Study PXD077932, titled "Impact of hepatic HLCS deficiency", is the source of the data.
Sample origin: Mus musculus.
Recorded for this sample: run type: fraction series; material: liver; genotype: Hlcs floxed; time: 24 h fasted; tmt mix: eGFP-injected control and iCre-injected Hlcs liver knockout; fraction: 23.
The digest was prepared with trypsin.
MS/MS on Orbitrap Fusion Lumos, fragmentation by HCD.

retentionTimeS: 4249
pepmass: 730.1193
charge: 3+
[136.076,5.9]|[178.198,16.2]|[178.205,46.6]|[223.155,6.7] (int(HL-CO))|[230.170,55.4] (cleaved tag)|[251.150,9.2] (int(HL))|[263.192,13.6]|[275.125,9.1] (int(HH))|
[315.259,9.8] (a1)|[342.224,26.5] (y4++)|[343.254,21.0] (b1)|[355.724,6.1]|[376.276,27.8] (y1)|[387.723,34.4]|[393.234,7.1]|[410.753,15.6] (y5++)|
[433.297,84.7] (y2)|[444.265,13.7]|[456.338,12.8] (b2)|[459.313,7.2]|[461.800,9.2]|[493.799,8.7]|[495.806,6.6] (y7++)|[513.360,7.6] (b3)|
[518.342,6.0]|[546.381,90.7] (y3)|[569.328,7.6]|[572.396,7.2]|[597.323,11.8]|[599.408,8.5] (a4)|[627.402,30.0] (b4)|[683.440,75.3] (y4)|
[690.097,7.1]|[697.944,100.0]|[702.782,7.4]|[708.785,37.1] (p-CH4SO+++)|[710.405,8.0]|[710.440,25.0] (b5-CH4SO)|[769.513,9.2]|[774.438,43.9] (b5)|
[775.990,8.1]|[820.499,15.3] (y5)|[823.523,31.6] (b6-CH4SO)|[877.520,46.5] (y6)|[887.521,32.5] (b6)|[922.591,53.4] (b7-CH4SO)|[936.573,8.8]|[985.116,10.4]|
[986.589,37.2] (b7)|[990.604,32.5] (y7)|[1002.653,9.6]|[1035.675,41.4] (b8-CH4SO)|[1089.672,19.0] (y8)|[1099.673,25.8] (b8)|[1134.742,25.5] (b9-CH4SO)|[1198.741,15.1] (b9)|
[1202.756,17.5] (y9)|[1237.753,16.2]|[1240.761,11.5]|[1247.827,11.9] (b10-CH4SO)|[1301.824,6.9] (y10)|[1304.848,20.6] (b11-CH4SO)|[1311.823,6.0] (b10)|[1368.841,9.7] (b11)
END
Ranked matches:
* [+229.1629]-LLGNM[+15.9949]IVIVLGHHLGK[+229.1629], near certain, 99%
PTMs: a TMT 6/10/11-plex tag on the N-terminus, oxidation on M5 and a TMT 6/10/11-plex tag on K16; Formula: C95[13C]8H176N24[15N]2O23S; Explained intensity: 73%; Bonds covered: 15 of 15; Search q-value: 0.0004; Precursor neutral mass: 2187.336 Da; Order taken from the database: none